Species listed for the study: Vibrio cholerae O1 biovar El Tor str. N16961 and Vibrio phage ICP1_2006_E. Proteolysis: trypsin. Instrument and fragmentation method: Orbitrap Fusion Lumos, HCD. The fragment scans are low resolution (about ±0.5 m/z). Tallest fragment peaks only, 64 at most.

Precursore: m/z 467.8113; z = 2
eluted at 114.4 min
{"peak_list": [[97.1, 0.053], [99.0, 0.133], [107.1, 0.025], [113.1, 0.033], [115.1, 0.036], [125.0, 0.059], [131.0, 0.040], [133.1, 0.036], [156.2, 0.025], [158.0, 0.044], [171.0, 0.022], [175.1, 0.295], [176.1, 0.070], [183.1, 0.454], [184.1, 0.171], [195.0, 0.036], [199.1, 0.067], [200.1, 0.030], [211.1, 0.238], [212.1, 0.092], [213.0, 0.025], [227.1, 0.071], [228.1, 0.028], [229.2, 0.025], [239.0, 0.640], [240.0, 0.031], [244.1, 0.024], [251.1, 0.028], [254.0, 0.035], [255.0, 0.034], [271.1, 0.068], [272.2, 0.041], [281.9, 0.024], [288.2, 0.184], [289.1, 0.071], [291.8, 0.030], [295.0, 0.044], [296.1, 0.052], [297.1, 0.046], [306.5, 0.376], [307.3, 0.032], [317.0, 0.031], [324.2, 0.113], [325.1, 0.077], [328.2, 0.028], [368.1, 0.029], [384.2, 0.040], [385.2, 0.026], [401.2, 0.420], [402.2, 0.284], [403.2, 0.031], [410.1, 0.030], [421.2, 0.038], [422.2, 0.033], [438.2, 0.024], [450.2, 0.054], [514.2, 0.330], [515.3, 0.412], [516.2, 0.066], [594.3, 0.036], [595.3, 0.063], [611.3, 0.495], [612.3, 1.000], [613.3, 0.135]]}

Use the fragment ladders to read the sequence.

The neutral mass calculated from the precursor m/z 467.8113 and charge 2+ is 933.608 Da.

y ladder from the C-terminus, baseline water + proton = 19.018:
y1 175.1: +156.1 = R
y2 288.2: +113.1 = L/I
y3 401.2: +113.0 = L/I
y4 514.2: +113.0 = L/I
y5 611.3: +97.1 = P
From the end of the y ladder to the whole peptide (MH+): 323.3 = a gap that could be C(+57.02) + Y, or H + W

b-ion ladder, read starting at the N-terminus, from a single proton (1.007):
b2 211.1: +210.1 = a gap that could be L/I + P
b3 324.2: +113.1 = L/I
b4 421.2: +97.0 = P

Putting the steps together: <gap 210.1>LPLLLR. This is not a full sequence. Each L may be isoleucine.

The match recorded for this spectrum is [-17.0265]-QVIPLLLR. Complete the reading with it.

Gap 210.1 -> [-17.0265]-QV (210.100)
Total: 933.601 Da calculated, 933.608 Da from the precursor.

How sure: 99%
Assignments: y(5) = 611.3, a(2) = 183.1, y(3) = 401.2, y(5) 2+ = 306.5, y(4) = 514.2, y(1) = 175.1, b(2) = 211.1, y(2) = 288.2, b(3) = 324.2, y(2)-NH3 = 271.1, a(3) = 296.1, y(1)-NH3 = 158.0, b(4) = 421.2